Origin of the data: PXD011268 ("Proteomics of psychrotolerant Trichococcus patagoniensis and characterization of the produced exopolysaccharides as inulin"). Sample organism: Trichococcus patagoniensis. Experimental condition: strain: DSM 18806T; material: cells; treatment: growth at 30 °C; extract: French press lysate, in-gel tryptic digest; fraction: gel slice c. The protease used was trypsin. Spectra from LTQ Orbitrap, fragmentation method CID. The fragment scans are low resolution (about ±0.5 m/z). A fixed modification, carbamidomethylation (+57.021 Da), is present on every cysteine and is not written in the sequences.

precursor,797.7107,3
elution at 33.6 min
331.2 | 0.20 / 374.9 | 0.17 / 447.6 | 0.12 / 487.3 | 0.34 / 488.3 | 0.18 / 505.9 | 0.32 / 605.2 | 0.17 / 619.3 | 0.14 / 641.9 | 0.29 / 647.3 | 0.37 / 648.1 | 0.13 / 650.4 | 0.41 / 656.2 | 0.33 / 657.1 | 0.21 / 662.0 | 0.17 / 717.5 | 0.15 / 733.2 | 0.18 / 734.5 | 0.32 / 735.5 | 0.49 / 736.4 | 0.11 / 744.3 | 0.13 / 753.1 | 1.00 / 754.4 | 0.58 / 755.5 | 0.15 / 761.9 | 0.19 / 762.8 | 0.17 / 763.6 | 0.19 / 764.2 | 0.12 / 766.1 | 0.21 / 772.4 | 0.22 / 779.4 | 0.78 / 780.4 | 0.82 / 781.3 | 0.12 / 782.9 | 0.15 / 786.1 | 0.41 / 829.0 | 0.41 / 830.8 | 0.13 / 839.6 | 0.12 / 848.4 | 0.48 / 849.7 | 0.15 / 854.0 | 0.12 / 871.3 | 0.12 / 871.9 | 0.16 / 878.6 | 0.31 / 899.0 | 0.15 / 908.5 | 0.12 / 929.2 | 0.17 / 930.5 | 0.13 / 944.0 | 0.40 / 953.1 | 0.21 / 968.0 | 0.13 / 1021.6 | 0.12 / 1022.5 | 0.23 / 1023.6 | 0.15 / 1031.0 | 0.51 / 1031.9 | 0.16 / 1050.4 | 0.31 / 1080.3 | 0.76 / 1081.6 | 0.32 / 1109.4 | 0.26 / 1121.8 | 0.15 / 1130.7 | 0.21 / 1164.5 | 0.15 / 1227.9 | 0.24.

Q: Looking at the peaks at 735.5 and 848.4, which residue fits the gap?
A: A gap of 112.9 fits leucine or isoleucine (L/I), residue mass 113.1.

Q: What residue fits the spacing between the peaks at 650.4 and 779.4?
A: Difference 129.0, in line with glutamate (E) (residue mass 129.0).

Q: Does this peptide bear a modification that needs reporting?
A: No, none to report.

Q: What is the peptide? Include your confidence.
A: GEGKYTVLSDNFGDEEYGVGVR (99%)

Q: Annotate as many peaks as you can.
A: y3 (331.2) | y5 (487.3) | b6-NH3 (619.3) | b12-H2O(2+) (647.3) | y6 (650.4) | b12(2+) (656.2) | b7 (735.5) | b7 iso1 (736.4) | y14(2+) (772.4) | y7 (779.4) | y15(2+) (829.0) | b8 (848.4) | b16(2+) (871.3) | y16(2+) (878.6) | y8 (908.5) | y17(2+) (929.2) | b17-H2O(2+) (944.0) | b17(2+) (953.1) | b19(2+) (1031.0) | b10 (1050.4) | y10 (1080.3) | b21(2+) (1109.4) | b11 (1164.5)

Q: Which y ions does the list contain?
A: y3, y5, y6, y7, y8, y10, y14, y15, y16 and y17.

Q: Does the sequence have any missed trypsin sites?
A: The number of missed sites is 1: after K4.